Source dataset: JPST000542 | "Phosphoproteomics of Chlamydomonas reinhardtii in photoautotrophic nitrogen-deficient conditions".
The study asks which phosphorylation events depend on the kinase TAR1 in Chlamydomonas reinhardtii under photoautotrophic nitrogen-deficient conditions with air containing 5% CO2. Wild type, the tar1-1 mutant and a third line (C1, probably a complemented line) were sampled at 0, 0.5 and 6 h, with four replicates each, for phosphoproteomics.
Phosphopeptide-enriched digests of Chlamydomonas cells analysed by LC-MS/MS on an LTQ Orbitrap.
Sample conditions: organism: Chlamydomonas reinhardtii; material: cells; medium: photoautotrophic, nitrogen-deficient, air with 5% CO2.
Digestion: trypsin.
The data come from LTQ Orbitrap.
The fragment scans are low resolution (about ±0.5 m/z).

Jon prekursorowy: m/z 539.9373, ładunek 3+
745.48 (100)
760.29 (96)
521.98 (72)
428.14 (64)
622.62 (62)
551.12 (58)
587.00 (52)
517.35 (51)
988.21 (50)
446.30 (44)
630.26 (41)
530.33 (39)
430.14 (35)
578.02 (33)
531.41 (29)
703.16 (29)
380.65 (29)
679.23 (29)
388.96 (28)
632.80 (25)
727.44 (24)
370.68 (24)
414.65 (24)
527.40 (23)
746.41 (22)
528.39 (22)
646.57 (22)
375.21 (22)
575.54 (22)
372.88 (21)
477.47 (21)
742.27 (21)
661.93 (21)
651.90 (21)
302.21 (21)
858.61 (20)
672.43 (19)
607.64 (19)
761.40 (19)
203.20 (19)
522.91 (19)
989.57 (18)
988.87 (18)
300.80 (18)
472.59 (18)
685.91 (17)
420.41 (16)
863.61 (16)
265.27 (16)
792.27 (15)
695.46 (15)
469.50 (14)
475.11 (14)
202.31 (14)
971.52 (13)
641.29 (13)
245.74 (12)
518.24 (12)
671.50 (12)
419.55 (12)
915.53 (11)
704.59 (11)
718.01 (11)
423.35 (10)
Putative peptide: QSTEEQGLDLAAVEK
Match confidence: 99%
Modified residues: none
Chemical formula: C67H112N18O28
Calculated monoisotopic mass: 1616.7893 Da
Intensity explained: 45%
Backbone bonds with an ion: 6 of 14
Measured neutral mass: 1616.790 Da
Residues whose order the peaks leave open: Q1-Q6, L8-D9, V13-K15
Peak identities:
375.21 → y(3) +VEK
446.30 → y(4) +A
517.35 → y(5) +A
630.26 → y(6) +L
858.61 → y(8) +LD
430.14 → y(8)++
915.53 → y(9) +G
703.16 → b(6)
760.29 → b(7) +G
380.65 → b(7)++
551.12 → b(10)++ +LDL
622.62 → b(12)++ +AA
428.14 → b(4)-H2O or b(8)-H2O++
578.02 → b(11)-H2O++ or y(11)-H2O++
587.00 → y(11)++ or b(11)++
745.48 → y(7) or y(14)++
518.24 → y(5) isotope
761.40 → b(7) isotope